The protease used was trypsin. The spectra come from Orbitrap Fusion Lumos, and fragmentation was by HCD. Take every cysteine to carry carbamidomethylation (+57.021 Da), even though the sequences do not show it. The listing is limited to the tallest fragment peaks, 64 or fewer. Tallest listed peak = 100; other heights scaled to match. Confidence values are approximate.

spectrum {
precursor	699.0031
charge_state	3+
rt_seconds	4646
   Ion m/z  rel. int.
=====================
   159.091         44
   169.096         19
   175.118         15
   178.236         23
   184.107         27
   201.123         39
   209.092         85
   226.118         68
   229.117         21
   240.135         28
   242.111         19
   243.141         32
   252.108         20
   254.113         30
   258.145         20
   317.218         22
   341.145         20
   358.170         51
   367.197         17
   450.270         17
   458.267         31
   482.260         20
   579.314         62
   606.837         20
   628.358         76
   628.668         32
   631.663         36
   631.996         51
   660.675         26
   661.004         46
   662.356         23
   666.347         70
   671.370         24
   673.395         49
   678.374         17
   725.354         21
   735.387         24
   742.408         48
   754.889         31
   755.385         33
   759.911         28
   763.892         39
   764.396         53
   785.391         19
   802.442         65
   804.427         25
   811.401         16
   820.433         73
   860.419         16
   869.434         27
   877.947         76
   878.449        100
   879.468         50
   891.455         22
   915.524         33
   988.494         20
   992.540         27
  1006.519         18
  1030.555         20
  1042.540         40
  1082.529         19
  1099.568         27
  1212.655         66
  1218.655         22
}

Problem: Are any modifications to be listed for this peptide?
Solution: Yes. What should be reported: phosphorylation on S9.

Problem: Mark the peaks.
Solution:
- y5, 673.395
- y6 +E, 802.442
- y7 +L, 915.524
- y7 2+, 458.267
- y8 +D, 1030.555
- y14 2+, 869.434
- b2 +NK, 243.141
- b3 +D, 358.170
- b7, 785.391
- y2-H2O, 258.145
- y9-H3PO4, 1099.568
- y10-H3PO4, 1212.655
- y10-H3PO4 2+, 606.837
- y13-H3PO4 2+, 763.892
- y14-H3PO4 2+, 820.433
- y14-H2O 2+, 860.419
- y15-H3PO4 2+, 877.947
- b2-NH3, 226.118
- b3-NH3, 341.145
- b10-H3PO4, 1082.529
- precursor-H3PO4 3+, 666.347
- y13-H3PO4 2+ M+1, 764.396
- y15-H3PO4 2+ M+1, 878.449

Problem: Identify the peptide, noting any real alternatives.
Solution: NKDLEGQLS(ph)DLEQRLEK 0.90